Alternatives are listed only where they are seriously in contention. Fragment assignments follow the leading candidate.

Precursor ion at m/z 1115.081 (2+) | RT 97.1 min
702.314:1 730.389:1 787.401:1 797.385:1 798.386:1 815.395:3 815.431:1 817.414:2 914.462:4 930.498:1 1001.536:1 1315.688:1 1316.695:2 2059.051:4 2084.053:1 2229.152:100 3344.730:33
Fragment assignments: 702.314: b7; 730.389: y6; 787.401: a8; 797.385: b8-H2O; 815.395: b8; 817.414: y7; 914.462: b9; 930.498: y8; 1001.536: y9; 1315.688: y13; 1316.695: y13+i; 2059.051: y20; 2229.152: precursor
Leading candidate: AVGLMDDLVGGLSALSDLHAFK
Assignment confidence: 90%
Molecular formula: C99H161N25O31S
Theoretical neutral mass: 2228.1511 Da
Explained intensity: 77%
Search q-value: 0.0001
Protein match: Hemoglobin, alpha adult 2 (LOC115171222, A0A673YC85)
Protein positions: 71-92
Order taken from the database: A1-V2, G3-D7, G10-S13, D17-K22

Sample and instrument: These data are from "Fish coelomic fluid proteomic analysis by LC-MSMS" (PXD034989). Digest: trypsin. What were the spectra measured on? timsTOF Pro.